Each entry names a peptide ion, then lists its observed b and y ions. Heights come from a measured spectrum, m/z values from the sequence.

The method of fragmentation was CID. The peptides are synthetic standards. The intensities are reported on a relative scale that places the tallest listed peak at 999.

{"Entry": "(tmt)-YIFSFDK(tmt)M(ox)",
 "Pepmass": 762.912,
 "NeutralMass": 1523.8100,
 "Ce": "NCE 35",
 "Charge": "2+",
 "masses": [393.234, 506.318, 523.311, 638.338, 653.386, 680.389, 740.418, 785.406, 872.439, 887.486, 1002.513, 1019.507, 1132.591],
 "heights": [240, 270, 420, 70, 190, 470, 90, 40, 120, 50, 999, 230, 140],
 "label": ["b1", "b2", "y2", "y3", "b3", "b7 2+", "b4", "y4", "y5", "b5", "b6", "y6", "y7"]}

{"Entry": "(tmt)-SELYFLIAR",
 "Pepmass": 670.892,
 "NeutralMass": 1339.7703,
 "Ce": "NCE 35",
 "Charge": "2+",
 "masses": [246.156, 317.202, 359.240, 446.245, 472.324, 559.329, 619.393, 722.392, 782.456, 869.461, 895.540, 982.545, 1024.583, 1095.629, 1166.666],
 "heights": [40, 100, 50, 440, 80, 260, 200, 519, 300, 909, 599, 999, 270, 519, 390],
 "label": ["y2", "b1", "y3", "b2", "y4", "b3", "y5", "b4", "y6", "b5", "y7", "b6", "y8", "b7", "b8"]}

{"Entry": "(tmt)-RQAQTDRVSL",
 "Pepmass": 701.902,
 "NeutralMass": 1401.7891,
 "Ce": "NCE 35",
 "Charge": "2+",
 "masses": [345.693, 386.271, 465.254, 474.303, 514.330, 543.304, 585.367, 589.330, 592.839, 636.354, 690.378, 713.426, 814.473, 818.437, 889.474, 929.500, 1017.532],
 "heights": [30, 100, 180, 909, 70, 380, 40, 60, 120, 589, 20, 20, 20, 20, 70, 999, 130],
 "label": ["y6 2+", "b1", "b6 2+", "y4", "b2", "b7 2+", "b3", "y5", "b8 2+", "b9 2+", "y6", "b4", "b5", "y7", "y8", "b6", "y9"]}

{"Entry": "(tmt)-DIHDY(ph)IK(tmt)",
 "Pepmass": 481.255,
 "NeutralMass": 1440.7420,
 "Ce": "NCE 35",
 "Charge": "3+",
 "masses": [298.174, 345.197, 355.687, 376.276, 424.212, 458.281, 489.360, 492.741, 533.744, 549.283, 595.340, 710.367, 732.389, 847.416],
 "heights": [220, 769, 829, 619, 380, 320, 430, 160, 60, 999, 450, 40, 180, 200],
 "label": ["b3 2+", "b1", "b4 2+", "y1", "y4 2+", "b2", "y2", "y5 2+", "b6 2+", "y6 2+", "b3", "b4", "y3", "y4"]}

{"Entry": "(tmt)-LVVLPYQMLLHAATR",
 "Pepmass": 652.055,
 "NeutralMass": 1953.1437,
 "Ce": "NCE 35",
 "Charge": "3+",
 "masses": [276.167, 278.154, 334.696, 343.254, 347.204, 391.238, 418.241, 442.323, 456.758, 520.787, 541.391, 555.300, 602.319, 654.475, 668.384, 707.387, 751.528, 756.921, 768.962, 781.468, 804.481, 806.456, 839.999, 890.523, 912.508, 914.591, 1040.567, 1042.650, 1173.690, 1203.630, 1286.774, 1300.683, 1399.858],
 "heights": [20, 150, 50, 110, 100, 70, 350, 290, 80, 80, 999, 899, 20, 509, 629, 50, 10, 20, 170, 430, 160, 30, 110, 50, 390, 220, 130, 180, 80, 30, 40, 40, 70],
 "label": ["y2", "y5 2+", "y6 2+", "b1", "y3", "y7 2+", "y4", "b2", "y8 2+", "y9 2+", "b3", "y5", "y10 2+", "b4", "y6", "y12 2+", "b5", "y13 2+", "b11 2+", "y7", "b12 2+", "y14 2+", "b13 2+", "b14 2+", "y8", "b6", "y9", "b7", "b8", "y10", "b9", "y11", "b10"]}

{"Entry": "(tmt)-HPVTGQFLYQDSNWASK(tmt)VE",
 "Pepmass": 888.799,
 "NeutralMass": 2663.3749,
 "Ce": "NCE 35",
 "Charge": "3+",
 "masses": [367.229, 425.243, 498.777, 555.319, 563.350, 604.387, 632.822, 636.851, 664.398, 691.419, 696.852, 700.880, 721.419, 758.393, 762.456, 778.383, 801.909, 834.925, 849.478, 858.931, 908.459, 948.535, 951.970, 972.489, 987.489, 996.546, 1000.999, 1031.005, 1062.578, 1101.057, 1109.630, 1149.610, 1209.634, 1259.168, 1264.637, 1272.694, 1392.696],
 "heights": [26, 79, 237, 289, 79, 131, 26, 210, 53, 394, 53, 210, 53, 394, 447, 131, 605, 237, 184, 684, 26, 263, 999, 26, 762, 79, 53, 158, 131, 26, 131, 158, 158, 26, 105, 79, 53],
 "label": ["b1", "b6 2+", "b7 2+", "b8 2+", "b3", "y3", "y9 2+", "b9 2+", "b4", "y4", "y10 2+", "b10 2+", "b5", "b11 2+", "y5", "y11 2+", "b12 2+", "y12 2+", "b6", "b13 2+", "y13 2+", "y6", "b14 2+", "y14 2+", "b15 2+", "b7", "y15 2+", "b16 2+", "y7", "y17 2+", "b8", "y8", "b17 2+", "b18 2+", "y9", "b9", "y10"]}

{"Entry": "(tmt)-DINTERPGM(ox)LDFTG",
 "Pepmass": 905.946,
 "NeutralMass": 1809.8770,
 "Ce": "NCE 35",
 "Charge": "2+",
 "masses": [345.197, 458.281, 556.799, 572.324, 630.316, 673.372, 677.309, 686.858, 699.302, 733.851, 744.372, 802.414, 817.906, 853.376, 868.430, 958.516, 1009.477, 1138.520, 1239.567, 1353.610, 1466.694],
 "heights": [107, 53, 27, 67, 27, 40, 27, 27, 13, 13, 999, 186, 120, 173, 107, 160, 80, 13, 27, 40, 67],
 "label": ["b1", "b2", "b8 2+", "b3", "b9 2+", "b4", "y12 2+", "b10 2+", "y6", "y13 2+", "b11 2+", "b5", "b12 2+", "y8", "b13 2+", "b6", "y9", "y10", "y11", "y12", "y13"]}

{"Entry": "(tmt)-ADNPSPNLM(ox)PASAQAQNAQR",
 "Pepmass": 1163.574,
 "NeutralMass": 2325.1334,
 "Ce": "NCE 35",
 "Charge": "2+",
 "masses": [416.234, 530.277, 714.362, 973.481, 1038.542, 1141.571, 1185.577, 1612.786, 1796.871, 1910.914],
 "heights": [833, 500, 500, 166, 333, 999, 166, 333, 333, 500],
 "label": ["b2", "b3", "b5", "y9", "b8", "y11", "b9", "y15", "y17", "y18"]}

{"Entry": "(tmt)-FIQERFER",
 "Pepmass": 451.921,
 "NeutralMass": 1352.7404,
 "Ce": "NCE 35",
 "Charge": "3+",
 "masses": [175.119, 226.119, 304.162, 377.239, 432.720, 489.262, 490.323, 525.800, 590.322, 618.381, 747.424],
 "heights": [200, 10, 130, 100, 40, 50, 140, 80, 999, 60, 60],
 "label": ["y1", "y3 2+", "y2", "b1", "y6 2+", "y7 2+", "b2", "b6 2+", "b7 2+", "b3", "b4"]}

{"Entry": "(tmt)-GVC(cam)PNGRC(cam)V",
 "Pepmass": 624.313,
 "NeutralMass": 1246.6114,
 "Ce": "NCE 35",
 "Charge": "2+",
 "masses": [278.117, 287.192, 351.671, 386.260, 431.687, 434.218, 481.221, 485.758, 491.239, 546.291, 565.773, 643.344, 702.335, 757.386, 814.408, 862.366, 961.434],
 "heights": [70, 90, 30, 170, 80, 40, 50, 430, 170, 999, 709, 30, 210, 210, 90, 280, 70],
 "label": ["y2", "b1", "y6 2+", "b2", "y7 2+", "y3", "y8 2+", "b7 2+", "y4", "b3", "b8 2+", "b4", "y6", "b5", "b6", "y7", "y8"]}

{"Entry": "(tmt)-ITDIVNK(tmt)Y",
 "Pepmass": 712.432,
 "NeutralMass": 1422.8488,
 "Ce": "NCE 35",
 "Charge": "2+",
 "masses": [343.254, 444.302, 539.339, 541.308, 559.329, 621.895, 653.382, 672.413, 752.450, 771.481, 865.534, 885.524, 980.561, 1081.609],
 "heights": [210, 80, 110, 20, 999, 310, 230, 180, 230, 170, 799, 90, 140, 440],
 "label": ["b1", "b2", "y2", "y7 2+", "b3", "b7 2+", "y3", "b4", "y4", "b5", "y5", "b6", "y6", "y7"]}

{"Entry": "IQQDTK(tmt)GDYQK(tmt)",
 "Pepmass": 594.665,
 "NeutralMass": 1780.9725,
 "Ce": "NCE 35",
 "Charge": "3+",
 "masses": [242.150, 334.202, 370.208, 376.276, 391.716, 420.227, 472.274, 485.235, 500.785, 504.334, 558.298, 586.283, 639.830, 649.379, 667.398, 703.859, 706.893, 770.922, 782.425, 834.951, 839.446],
 "heights": [148, 45, 45, 318, 11, 11, 250, 79, 79, 295, 431, 976, 125, 272, 340, 148, 375, 999, 114, 23, 272],
 "label": ["b2", "y3 2+", "b3", "y1", "y4 2+", "y5 2+", "b6 2+", "b4", "b7 2+", "y2", "b8 2+", "b5", "b9 2+", "y7 2+", "y3", "b10 2+", "y8 2+", "y9 2+", "y4", "y10 2+", "y5"]}